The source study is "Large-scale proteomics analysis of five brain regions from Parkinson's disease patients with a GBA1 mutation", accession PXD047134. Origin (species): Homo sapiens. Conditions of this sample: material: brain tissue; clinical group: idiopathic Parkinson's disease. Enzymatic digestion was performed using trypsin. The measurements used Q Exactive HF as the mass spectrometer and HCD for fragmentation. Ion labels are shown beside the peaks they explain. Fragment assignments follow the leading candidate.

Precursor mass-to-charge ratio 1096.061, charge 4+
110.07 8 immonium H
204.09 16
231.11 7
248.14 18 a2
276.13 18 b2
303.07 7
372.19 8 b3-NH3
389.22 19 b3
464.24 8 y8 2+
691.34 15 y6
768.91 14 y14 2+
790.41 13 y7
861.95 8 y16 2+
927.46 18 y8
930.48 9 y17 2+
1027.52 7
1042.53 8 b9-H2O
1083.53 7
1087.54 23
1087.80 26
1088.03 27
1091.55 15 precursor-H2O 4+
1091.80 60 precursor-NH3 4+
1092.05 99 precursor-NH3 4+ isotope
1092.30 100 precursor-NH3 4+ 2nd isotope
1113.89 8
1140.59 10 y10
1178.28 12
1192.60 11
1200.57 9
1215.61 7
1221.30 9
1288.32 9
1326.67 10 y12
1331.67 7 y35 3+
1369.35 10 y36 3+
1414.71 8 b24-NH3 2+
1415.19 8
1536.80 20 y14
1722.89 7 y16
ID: QFLMSDKPLHLEASLDKEIYYHGEPISVNVHVTNNTNK
Confidence: fairly confident
Modifications: none; Calculated mass: 4380.1849 Da; Bond coverage: 10 of 37; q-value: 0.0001; From protein: Beta-arrestin-1 (ARRB1, P49407); Position in protein: 189-226; Species: Homo sapiens; Precursor neutral mass: 4380.215 Da